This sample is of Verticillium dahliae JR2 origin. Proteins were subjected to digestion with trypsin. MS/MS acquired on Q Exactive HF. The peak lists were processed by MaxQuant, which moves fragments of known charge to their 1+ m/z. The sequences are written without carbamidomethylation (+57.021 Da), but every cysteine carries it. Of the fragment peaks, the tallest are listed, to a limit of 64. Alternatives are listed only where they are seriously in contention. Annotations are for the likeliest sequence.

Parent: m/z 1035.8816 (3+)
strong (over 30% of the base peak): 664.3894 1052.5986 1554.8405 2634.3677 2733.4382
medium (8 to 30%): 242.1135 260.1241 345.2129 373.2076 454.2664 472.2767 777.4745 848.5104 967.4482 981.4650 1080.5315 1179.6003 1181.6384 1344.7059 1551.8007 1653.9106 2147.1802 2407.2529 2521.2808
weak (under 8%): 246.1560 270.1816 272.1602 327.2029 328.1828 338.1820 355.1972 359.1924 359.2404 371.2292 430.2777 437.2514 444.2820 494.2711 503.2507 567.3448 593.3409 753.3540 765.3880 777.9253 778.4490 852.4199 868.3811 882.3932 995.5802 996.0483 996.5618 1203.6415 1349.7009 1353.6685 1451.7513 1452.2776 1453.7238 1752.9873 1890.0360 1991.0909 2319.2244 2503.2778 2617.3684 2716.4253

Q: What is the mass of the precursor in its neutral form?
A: With 1.00728 as the proton mass, (m/z − 1.00728) × 3 = 3104.623 Da.

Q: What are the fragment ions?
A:
242.1135,b3-18
246.1560,y2
260.1241,b3
270.1816,internal GIV
272.1602,internal TGI
338.1820,internal VTH
345.2129,a4
355.1972,b4-18
359.2404,y3
371.2292,internal TGIV
373.2076,b4
430.2777,y4
437.2514,internal VTHV
444.2820,a5
454.2664,b5-18
472.2767,b5
503.2507,internal PIYE
664.3894,y6
777.4745,y7
777.9253,y14(2+)
848.5104,y8
995.5802,y9
996.0483,y18(2+)
1052.5986,y10
1181.6384,y11
1203.6415,y23(2+)
1344.7059,y12
1353.6685,b14
1452.2776,y28(2+)
1551.8007,b16
1554.8405,y14
1653.9106,y15
1752.9873,y16
1890.0360,y17
1991.0909,y18
2147.1802,y20
2319.2244,y22
2503.2778,y24-18
2521.2808,y24
2634.3677,y25
2716.4253,y26-17
2733.4382,y26

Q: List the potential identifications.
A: {"TTGIVLDSGDGVTHVVPIYEGFALPHAIAR": "99%"}

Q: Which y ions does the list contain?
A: y2, y3, y4, y6, y7, y8, y9, y10, y11, y12, y14, y15, y16, y17, y18, y20, y22, y23, y24, y25, y26 and y28.

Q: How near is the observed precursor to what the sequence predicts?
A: Error -2.1 ppm vs. calculated m/z 1035.8838.

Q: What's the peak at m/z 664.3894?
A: m/z 664.3894: y6, the last 6 residues (PHAIAR), charge 1+.

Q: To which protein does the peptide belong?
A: Actin (VDGE_20590, A0A444S7D1), residues 148 to 177; it is shared, with other genes numbering 1.